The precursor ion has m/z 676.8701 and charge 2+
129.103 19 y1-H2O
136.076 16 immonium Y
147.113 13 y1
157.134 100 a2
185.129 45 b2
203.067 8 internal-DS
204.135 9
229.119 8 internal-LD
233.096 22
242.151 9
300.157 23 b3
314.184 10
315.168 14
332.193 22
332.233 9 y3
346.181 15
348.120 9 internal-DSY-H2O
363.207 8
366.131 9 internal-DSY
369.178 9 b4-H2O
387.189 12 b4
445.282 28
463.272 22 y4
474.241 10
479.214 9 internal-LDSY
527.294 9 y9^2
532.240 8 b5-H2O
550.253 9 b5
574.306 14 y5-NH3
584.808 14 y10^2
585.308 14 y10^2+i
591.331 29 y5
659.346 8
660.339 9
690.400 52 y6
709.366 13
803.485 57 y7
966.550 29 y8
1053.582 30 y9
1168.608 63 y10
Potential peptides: {"ALDSYLVQMGKK": 0.99}
PTMs: none; Monoisotopic mass: 1351.7170 Da; Error: +6.4 ppm; Backbone bonds with an ion: 9 of 11; Protein: A-type ATP synthase subunit C (atpC, Q6LYE9); Position in protein: 332-343; Observed mass: 1351.726 Da

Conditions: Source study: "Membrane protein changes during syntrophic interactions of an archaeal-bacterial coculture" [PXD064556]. The study covers Nitratidesulfovibrio vulgaris str. Hildenborough and Methanococcus maripaludis S2. Recorded for this sample: material: whole cells; medium: CCMA medium, anaerobic, 37 °C; time: stationary phase. The proteins were cleaved with trypsin. How were the spectra acquired? On Orbitrap Exploris 480, using HCD.